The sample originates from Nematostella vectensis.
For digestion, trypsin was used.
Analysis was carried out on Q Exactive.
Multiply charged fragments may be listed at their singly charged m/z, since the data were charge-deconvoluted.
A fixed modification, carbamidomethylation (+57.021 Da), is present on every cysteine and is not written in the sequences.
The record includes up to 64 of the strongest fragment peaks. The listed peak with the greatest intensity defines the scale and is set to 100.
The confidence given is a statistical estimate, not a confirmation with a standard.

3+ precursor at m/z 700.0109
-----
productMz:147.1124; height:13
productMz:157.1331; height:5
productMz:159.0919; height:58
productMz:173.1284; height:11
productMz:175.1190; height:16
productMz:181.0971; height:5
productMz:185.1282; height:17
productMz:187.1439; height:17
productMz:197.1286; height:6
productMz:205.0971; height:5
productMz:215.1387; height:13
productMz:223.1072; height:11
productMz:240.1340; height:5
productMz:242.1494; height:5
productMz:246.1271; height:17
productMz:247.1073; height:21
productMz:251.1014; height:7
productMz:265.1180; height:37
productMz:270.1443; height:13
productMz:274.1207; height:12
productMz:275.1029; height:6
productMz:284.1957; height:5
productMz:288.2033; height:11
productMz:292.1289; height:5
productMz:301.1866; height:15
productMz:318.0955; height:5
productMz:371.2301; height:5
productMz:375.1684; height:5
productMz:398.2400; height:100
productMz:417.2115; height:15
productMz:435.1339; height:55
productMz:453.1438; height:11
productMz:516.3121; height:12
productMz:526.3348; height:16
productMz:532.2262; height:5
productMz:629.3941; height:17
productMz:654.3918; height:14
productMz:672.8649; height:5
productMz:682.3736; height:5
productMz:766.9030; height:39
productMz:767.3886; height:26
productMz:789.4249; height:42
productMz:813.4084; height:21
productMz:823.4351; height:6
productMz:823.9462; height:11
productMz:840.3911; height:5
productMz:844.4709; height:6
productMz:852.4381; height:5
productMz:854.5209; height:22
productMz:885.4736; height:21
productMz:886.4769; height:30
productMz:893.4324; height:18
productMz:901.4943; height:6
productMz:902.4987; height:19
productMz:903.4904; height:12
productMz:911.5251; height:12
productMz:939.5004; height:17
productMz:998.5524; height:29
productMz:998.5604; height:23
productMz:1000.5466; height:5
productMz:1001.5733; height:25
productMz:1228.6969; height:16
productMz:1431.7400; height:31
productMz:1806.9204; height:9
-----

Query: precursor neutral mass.
Neutral mass: 2097.011 Da; formula: (m/z − 1.00728) × 3.

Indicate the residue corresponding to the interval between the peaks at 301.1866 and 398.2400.
Difference 97.0534, in line with proline (P) (residue mass 97.0528).

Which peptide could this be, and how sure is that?
1. EYCITSDDLFSLQKPPGK: very strong, 99%

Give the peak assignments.
147.1124 is y1 | 301.1866 is y3 | 398.2400 is y4 | 526.3348 is y5 | 654.3918 is y6 | 854.5209 is y8 | 1001.5733 is y9 | 672.8649 is y12²⁺ | 1431.7400 is y13 | 766.9030 is y14²⁺ | 823.4351 is y15²⁺ | 453.1438 is b3 | 275.1029 is b2-H2O | 435.1339 is b3-H2O | 265.1180 is a2 | 318.0955 is int(SDD) | 375.1684 is int(CIT)

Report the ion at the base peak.
The peak at m/z 398.2400 is assigned to y4, which represents the last 4 residues (PPGK), charge 1+.

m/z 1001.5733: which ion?
The peak at m/z 1001.5733 is assigned to y9, which represents the last 9 residues (FSLQKPPGK), charge 1+.